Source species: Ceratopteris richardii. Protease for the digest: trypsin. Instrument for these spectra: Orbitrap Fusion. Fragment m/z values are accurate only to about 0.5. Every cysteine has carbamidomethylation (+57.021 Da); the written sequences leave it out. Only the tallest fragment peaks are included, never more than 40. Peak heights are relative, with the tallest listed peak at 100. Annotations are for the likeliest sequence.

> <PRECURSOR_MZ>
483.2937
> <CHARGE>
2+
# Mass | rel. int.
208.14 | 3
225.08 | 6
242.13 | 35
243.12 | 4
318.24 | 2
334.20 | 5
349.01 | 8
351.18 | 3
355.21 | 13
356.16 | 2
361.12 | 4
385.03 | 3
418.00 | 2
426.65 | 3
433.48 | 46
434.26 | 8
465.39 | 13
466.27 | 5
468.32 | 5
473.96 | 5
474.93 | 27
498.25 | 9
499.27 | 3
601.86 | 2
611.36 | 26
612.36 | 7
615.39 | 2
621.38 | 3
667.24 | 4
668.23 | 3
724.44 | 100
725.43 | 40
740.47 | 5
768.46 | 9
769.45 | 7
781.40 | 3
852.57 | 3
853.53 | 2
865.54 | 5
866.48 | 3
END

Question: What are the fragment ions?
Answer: y3 +FGK 351.18; y4 +F 498.25; y5 +I 611.36; y6 +L 724.44; y7 +Q 852.57; b2 +LQ 242.13; b3 +L 355.21; b4 +I 468.32; b5 +F 615.39; y3-NH3 334.20; b2-NH3 225.08; b3 13C 356.16; y4 13C 499.27; y5 13C 612.36; y6 13C 725.43; y7 13C 853.53

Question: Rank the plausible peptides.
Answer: LQLIFFGK 0.99

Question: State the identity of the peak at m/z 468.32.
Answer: The ion b4 accounts for m/z 468.32: the first 4 residues (LQLI), charge 1+.

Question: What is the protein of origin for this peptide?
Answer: ADP/ATP translocase (KP509_29G075000, A0A8T2RA63), residues 394 to 401; it is shared, with other genes numbering 3.

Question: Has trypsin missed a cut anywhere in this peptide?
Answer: Zero missed sites.

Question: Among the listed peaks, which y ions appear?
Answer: y3, y4, y5, y6 and y7.